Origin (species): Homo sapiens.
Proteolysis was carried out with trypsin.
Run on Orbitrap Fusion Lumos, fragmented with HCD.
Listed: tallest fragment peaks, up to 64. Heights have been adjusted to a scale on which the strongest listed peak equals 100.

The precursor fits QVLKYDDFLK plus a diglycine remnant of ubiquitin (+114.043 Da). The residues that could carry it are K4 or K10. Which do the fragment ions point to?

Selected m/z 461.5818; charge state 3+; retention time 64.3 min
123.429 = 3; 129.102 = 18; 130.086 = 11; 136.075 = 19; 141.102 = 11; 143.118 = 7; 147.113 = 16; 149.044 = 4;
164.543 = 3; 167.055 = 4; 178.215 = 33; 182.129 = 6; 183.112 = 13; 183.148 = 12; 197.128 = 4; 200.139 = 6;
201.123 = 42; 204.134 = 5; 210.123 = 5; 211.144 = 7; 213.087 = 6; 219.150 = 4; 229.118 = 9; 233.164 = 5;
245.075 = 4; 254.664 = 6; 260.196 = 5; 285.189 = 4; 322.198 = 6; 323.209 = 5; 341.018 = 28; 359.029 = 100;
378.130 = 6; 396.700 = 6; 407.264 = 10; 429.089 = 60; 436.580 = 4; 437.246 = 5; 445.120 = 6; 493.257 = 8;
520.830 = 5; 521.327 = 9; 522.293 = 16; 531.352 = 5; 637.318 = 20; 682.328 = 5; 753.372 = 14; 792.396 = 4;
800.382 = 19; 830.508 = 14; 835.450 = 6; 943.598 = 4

The site is K4: QVLK[+114.0429]YDDFLK. With the modification on K4 there is a fit to y1 at 147.113, y5 at 637.318 and y6 at 800.382; with it on K10 there is not.

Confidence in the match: 99%
Assigned peaks:
129.102,y1-H2O
130.086,y1-NH3
136.075,immonium Y
147.113,y1
200.139,a2
204.134,y3 2+
210.123,b2-H2O
260.196,y2
323.209,b3-H2O
378.130,internal-DDF
407.264,y3
522.293,y4
637.318,y5
800.382,y6